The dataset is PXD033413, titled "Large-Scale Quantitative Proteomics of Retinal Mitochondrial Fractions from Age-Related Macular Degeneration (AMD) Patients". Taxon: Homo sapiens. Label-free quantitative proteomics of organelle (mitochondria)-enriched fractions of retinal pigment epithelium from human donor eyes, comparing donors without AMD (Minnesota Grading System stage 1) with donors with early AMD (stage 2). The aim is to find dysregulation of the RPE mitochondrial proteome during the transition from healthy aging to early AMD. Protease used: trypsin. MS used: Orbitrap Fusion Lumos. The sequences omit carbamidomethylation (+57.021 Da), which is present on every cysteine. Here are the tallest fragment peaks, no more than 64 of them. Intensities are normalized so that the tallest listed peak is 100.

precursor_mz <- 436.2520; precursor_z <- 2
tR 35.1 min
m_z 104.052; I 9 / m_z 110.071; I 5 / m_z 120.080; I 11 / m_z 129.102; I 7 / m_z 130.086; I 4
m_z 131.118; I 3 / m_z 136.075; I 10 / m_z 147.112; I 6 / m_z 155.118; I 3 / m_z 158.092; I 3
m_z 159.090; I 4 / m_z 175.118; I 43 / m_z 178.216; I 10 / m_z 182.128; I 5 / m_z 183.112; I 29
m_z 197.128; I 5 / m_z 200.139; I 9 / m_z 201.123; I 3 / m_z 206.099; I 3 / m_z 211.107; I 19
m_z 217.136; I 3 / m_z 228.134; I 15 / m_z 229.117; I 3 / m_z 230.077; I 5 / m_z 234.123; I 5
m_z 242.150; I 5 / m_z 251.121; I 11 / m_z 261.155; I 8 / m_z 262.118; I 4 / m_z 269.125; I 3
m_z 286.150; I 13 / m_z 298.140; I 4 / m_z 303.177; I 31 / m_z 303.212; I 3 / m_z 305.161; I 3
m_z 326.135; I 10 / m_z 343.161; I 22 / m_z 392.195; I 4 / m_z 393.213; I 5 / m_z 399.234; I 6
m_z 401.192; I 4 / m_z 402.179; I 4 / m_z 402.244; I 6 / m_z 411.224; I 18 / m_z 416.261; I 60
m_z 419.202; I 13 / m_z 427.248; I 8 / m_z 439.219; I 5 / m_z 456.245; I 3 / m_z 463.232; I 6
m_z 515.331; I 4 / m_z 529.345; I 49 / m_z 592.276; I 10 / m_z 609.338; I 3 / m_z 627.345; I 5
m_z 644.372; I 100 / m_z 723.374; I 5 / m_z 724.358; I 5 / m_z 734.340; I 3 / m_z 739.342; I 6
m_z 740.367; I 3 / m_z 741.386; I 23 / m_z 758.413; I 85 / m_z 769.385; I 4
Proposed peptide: LNDLIQR, 99%
Modifications: none | Chemical formula: C37H66N12O12 | Calculated mass: 870.4923 Da | Precursor mass error: -3.3 ppm | Share of listed intensity explained: 67% | Backbone bonds with an ion: 6 of 6 | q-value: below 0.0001 | Observed mass: 870.489 Da | Residues whose order the peaks leave open: none
Peak identities:
175.118 → y1 +R
303.177 → y2 +Q
416.261 → y3 +I
529.345 → y4 +L
644.372 → y5 +D
758.413 → y6 +N
228.134 → b2 +LN
343.161 → b3 +D
456.245 → b4 +L
158.092 → y1-NH3
286.150 → y2-NH3
399.234 → y3-NH3
627.345 → y5-NH3
741.386 → y6-NH3
211.107 → b2-NH3
326.135 → b3-NH3
439.219 → b4-NH3
200.139 → a2
427.248 → precursor-H2O^2+
201.123 → int(DL-CO)
229.117 → int(DL)
230.077 → int(ND)
242.150 → int(IQ)